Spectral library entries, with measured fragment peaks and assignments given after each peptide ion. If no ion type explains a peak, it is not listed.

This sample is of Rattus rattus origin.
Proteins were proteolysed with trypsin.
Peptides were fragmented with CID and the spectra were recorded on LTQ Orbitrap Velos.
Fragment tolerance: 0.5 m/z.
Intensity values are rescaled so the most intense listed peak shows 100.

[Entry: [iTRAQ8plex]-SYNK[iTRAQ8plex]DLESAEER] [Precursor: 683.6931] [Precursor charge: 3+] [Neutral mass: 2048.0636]
#Product m/z  rel. int. [%]  ion
304.2  18  y2
392.3  4  b1
537.3  6  b2-H2O
551.4  6  b4++
555.3  4  b2
591.4  19  y5
592.3  5  y5 13C
609.0  41  b5++
651.5  7  b3-H2O
720.4  7  y6
721.4  3  y6 13C
730.2  16  b7++
773.6  4  b8++
808.9  5  b9++
829.4  8  y11++
833.5  32  y7
834.5  14  y7 13C
873.3  100  b10++
948.5  7  y8
949.5  4  y8 13C
END
Confidence: confident, 99%

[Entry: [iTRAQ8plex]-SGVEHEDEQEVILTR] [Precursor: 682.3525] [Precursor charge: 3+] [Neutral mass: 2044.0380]
#Product m/z  rel. int. [%]  ion
389.4  22  y3
392.4  11  b1
407.9  59  b5++
449.3  26  b2
472.4  42  b6++
502.3  52  y4
503.4  9  y4 13C
520.5  30  a3
529.9  100  b7++
548.3  52  b3
549.4  12  b3 13C
594.4  62  b8++
601.4  53  y5
602.6  22  y5 13C
649.6  32  b9-H2O++
658.5  22  b9++
723.1  79  b10++
730.5  59  y6
731.6  21  y6 13C
772.6  54  b11++
814.6  28  b5
815.6  8  b5 13C
829.2  22  b12++
858.6  45  y7
859.6  17  y7 13C
943.7  13  b6
969.6  17  y8-H2O
970.6  9  y8-H2O 13C
987.6  38  y8
988.6  14  y8 13C
1085.7  7  y9-NH3
1102.7  59  y9
1103.6  30  y9 13C
1213.6  9  y10-H2O
1231.7  30  y10
1232.6  15  y10 13C
END
Confidence: confident, 99%

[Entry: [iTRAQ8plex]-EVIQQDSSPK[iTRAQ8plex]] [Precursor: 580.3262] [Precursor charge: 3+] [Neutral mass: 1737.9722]
#Product m/z  rel. int. [%]  ion
274.7  17  y2++
433.3  9  y1-H2O
434.3  11  b1
500.4  5  b6-H2O++
509.4  18  b6++
533.3  31  b2
547.4  8  y7++
548.4  100  y2
549.6  9  y2 13C
552.5  44  b7++
596.3  12  b8++
635.4  13  y3
636.4  6  y3 13C
646.5  37  b3
722.4  50  y4
723.4  14  y4 13C
774.5  27  b4
837.5  18  y5
838.5  10  y5 13C
999.5  20  b6-H2O
1017.6  8  b6
1191.6  9  b8
END
Confidence: fairly confident, 90%

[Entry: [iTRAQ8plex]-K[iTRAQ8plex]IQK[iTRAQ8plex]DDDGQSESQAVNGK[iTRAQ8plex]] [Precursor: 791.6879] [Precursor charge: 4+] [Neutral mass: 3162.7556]
#Product m/z  rel. int. [%]  ion
451.4  13  y1
508.4  61  y2
509.3  20  y2 13C
605.5  8  y3-NH3
622.5  7  y3
705.9  7  b4++
721.5  11  y4
737.7  6  b1
763.7  29  b5++
815.4  100  b14+++
821.0  25  b6++
848.3  49  b15+++
878.7  65  b7++
886.4  24  b16+++
1007.7  10  y7
1070.0  6  b11-H2O++
1079.0  9  b11++
1113.8  13  b12-H2O++
1122.8  9  b12++
1186.9  10  b13++
1222.0  9  b14++
END
Confidence: fairly confident, 90%